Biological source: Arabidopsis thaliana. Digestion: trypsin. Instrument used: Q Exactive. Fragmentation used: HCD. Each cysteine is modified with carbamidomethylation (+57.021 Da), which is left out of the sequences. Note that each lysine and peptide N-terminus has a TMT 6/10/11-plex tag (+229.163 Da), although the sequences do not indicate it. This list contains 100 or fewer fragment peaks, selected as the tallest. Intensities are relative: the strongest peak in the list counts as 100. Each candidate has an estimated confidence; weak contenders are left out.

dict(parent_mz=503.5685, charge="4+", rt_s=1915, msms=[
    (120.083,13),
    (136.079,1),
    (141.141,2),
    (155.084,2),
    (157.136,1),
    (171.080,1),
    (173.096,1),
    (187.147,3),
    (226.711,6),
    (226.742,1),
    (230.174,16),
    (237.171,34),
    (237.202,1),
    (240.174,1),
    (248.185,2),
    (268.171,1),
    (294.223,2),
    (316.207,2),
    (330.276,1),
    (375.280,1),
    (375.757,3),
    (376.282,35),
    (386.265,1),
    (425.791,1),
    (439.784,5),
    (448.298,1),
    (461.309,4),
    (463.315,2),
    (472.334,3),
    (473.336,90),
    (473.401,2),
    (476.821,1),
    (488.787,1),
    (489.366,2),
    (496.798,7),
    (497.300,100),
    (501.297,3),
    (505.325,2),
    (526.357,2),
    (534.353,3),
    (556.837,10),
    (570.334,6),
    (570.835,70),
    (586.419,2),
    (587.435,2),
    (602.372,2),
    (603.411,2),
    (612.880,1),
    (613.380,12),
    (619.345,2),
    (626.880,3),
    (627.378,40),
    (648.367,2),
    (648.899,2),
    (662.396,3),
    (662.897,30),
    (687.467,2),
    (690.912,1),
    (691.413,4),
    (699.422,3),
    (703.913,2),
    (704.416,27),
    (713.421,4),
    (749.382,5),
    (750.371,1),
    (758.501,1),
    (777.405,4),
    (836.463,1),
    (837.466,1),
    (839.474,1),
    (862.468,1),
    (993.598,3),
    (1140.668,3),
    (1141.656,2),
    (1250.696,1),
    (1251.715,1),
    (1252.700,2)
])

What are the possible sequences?
KYQDFIATLPK
How sure: near certain, 99%
Other candidates: none

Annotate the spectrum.
m/z 376.282: y1 +K
m/z 473.336: y2 +P
m/z 237.171: y2++
m/z 586.419: y3 +L
m/z 687.467: y4 +T
m/z 758.501: y5 +A
m/z 587.435: b1 +K
m/z 294.223: b1++
m/z 375.757: b2++ +Y
m/z 439.784: b3++ +Q
m/z 993.598: b4 +D
m/z 497.300: b4++
m/z 1140.668: b5 +F
m/z 570.835: b5++
m/z 627.378: b6++ +I
m/z 662.897: b7++ +A
m/z 713.421: b8++ +T
m/z 703.913: y10-H2O++
m/z 488.787: b4-NH3++
m/z 704.416: b8-H2O++
m/z 155.084: internal-AT-H2O
m/z 173.096: internal-AT
m/z 120.083: immonium F
m/z 136.079: immonium Y
m/z 230.174: tag ion
m/z 1141.656: b5 13C

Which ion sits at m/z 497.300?
The signal at m/z 497.300 corresponds to b4++, namely the first 4 residues (KYQD), charge 2+.

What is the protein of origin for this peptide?
Cytosolic sulfotransferase 16 (SOT16, Q9C9D0), residues 24 to 34; the same sequence is also encoded elsewhere (other genes: 2).